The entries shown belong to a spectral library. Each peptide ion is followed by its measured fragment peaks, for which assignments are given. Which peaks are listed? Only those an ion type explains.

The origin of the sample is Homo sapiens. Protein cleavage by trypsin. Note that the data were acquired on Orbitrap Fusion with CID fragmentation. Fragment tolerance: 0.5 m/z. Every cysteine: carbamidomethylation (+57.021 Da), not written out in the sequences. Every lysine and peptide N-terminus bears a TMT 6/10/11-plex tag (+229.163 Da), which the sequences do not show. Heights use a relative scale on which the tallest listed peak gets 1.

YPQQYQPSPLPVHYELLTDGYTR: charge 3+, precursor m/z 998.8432
1250.40 (1.00) = b19++
1037.28 (0.72) = b6+
782.62 (0.59) = y13++
496.32 (0.50) = y4+
684.68 (0.44) = y11++
1038.29 (0.43) = b6+ iso1
1230.34 (0.43) = y10+
883.21 (0.43) = b13++
1231.49 (0.41) = y10+ iso1
1563.87 (0.41) = y13+
1431.68 (0.40) = b10+
1067.31 (0.36) = y9+
1564.85 (0.35) = y13+ iso1
887.64 (0.34) = y15++
1432.63 (0.33) = b10+ iso1
746.38 (0.31) = b4+
1142.42 (0.30) = b17++
1085.58 (0.30) = b16++
712.14 (0.27) = y6+
1367.54 (0.25) = y11+
1221.40 (0.25) = b8+
1029.05 (0.25) = b15++
1184.00 (0.23) = b18-NH3++ or b18-H2O++
825.23 (0.22) = y7+
1068.22 (0.22) = y9+ iso1
938.23 (0.21) = y8+
909.27 (0.20) = b5+
979.75 (0.19) = y17++
1368.55 (0.18) = y11+ iso1
1958.03 (0.17) = y17+
1410.85 (0.16) = b22++
Estimated confidence: very high, 99%

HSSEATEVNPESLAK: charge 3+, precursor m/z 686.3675
593.19 (1.00) = b9++
447.48 (0.96) = y2+
841.76 (0.89) = b14++
437.67 (0.67) = y6++
873.36 (0.52) = y6+
536.16 (0.51) = b8++
376.45 (0.48) = y1+
486.58 (0.47) = b7++
806.34 (0.36) = b13++
874.49 (0.33) = y6+ iso1
647.48 (0.32) = y4+
749.71 (0.31) = b12++
560.52 (0.23) = y3+
477.50 (0.20) = b7-H2O++
740.42 (0.20) = b12-H2O++
448.50 (0.20) = y2+ iso1
494.71 (0.17) = y7++
648.67 (0.16) = y4+ iso1
641.78 (0.15) = b10++
776.56 (0.09) = y5+
659.11 (0.08) = y10++
377.45 (0.08) = y1+ iso1
670.38 (0.08) = b4+
544.18 (0.07) = y8++
Estimated confidence: very high, 99%